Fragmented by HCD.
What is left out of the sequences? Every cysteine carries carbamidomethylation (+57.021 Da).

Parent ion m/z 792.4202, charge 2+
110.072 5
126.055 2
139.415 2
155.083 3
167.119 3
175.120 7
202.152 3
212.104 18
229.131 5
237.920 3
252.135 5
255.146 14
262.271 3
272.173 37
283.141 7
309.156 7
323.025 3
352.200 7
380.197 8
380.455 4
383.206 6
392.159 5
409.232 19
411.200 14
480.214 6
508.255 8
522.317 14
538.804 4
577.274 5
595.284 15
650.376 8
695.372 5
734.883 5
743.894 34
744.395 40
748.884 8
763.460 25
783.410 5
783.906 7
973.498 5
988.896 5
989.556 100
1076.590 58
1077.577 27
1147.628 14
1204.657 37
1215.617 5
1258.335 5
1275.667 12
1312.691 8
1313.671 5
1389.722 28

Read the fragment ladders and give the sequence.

Precursor (2+) at m/z 792.4202: neutral mass 1582.826 Da.

y series from the C-terminal end, starting value H2O + H+ (19.018):
y1 175.120: +156.102 = R
y2 272.173: +97.053 = P
y3 409.232: +137.059 = H
y4 522.317: +113.085 = L/I
y5 650.376: +128.059 = Q
y6 763.460: +113.084 = L/I
y8 989.556: +226.096 = a gap that fits E + P (order open)
y9 1076.590: +87.034 = S
y10 1147.628: +71.038 = A
y11 1204.657: +57.029 = G
y 1389.722: +185.065 = a gap that fits A + N, or G + Q (order open)
Subtract the last y ion from the whole peptide (MH+): 194.11 = perhaps P + P

The b ladder begins at 1.007 (a proton) and is read from the N-terminus:
b 252.135: +251.128 = a stretch of undetermined residues
b 309.156: +57.021 = G
b 380.197: +71.041 = A
b 508.255: +128.058 = a gap that fits Q, or A + G (order open)
b 595.284: +87.029 = S

b 252.135 plus y 1389.722 differs from the neutral mass plus two protons by 57.02 = G

Reading, N- to C-terminus: [gap 194.11]GGAGAS[gap 226.096]LQLHPR (unresolved stretches are given as masses). Each L may be isoleucine.

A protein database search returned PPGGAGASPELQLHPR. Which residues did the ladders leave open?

194.11 = PP (calculated 194.106)
226.096 = PE (calculated 226.095)
Total: 1582.822 Da calculated, 1582.826 Da from the precursor.

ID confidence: 99%
Peak labels:
* 175.120 = y1 +R
* 272.173 = y2 +P
* 409.232 = y3 +H
* 522.317 = y4 +L
* 650.376 = y5 +Q
* 763.460 = y6 +L
* 989.556 = y8 +PE
* 1076.590 = y9 +S
* 538.804 = y9(2+)
* 1147.628 = y10 +A
* 1204.657 = y11 +G
* 1275.667 = y12 +A
* 1389.722 = y14 +GG
* 695.372 = y14(2+)
* 743.894 = y15(2+) +P
* 252.135 = b3 +PPG
* 309.156 = b4 +G
* 380.197 = b5 +A
* 508.255 = b7 +GA
* 595.284 = b8 +S
* 1312.691 = b14
* 255.146 = y2-NH3
* 734.883 = y15-H2O(2+)
* 577.274 = b8-H2O
* 167.119 = a2
* 352.200 = a5
* 783.410 = prec-H2O(2+)
* 783.906 = prec-NH3(2+)
* 155.083 = int. PG
* 212.104 = int. PGG
* 283.141 = int. PGGA
* 411.200 = int. PGGAGA
* 110.072 = imm H
* 744.395 = y15(2+) M+1